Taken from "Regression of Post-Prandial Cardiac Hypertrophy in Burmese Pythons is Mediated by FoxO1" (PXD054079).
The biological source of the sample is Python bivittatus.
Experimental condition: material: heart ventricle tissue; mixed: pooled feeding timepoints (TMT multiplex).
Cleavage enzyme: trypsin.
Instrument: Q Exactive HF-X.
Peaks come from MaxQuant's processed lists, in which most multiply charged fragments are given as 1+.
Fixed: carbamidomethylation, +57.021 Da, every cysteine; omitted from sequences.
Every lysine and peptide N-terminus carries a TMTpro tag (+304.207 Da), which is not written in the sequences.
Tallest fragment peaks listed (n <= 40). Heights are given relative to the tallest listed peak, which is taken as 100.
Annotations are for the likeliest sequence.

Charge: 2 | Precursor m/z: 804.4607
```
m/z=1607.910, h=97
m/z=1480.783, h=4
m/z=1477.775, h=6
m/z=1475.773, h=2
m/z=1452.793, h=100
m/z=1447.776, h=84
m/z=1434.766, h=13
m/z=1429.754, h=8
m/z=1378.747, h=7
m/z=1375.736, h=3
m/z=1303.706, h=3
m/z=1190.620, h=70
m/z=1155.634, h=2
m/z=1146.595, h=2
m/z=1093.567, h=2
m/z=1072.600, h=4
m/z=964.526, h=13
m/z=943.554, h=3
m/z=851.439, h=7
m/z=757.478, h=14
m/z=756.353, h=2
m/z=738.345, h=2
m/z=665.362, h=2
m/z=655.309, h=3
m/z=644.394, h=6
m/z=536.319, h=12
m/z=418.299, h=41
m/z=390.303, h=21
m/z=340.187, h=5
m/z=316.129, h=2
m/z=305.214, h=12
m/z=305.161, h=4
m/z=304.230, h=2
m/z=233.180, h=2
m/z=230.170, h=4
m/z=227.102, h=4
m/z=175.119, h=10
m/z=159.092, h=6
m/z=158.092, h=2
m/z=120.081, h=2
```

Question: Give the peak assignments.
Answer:
  120.081 immonium F
  158.092 y1-NH3
  159.092 immonium W
  175.119 y1
  305.161 y2-NH3
  305.214 tag ion
  340.187 int PEI
  390.303 a1
  418.299 b1
  536.319 y4
  644.394 b3
  655.309 int PEIWE
  665.362 y5
  756.353 int PEIWET
  757.478 b4
  851.439 y6
  943.554 b5
  964.526 y7
  1072.600 b6
  1093.567 y8
  1155.634 b7-H2O
  1190.620 y9
  1607.910 parent

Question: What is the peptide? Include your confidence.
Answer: {"LPEIWETLFR": 0.99}

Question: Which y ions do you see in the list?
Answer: y1, y4, y5, y6, y7, y8 and y9.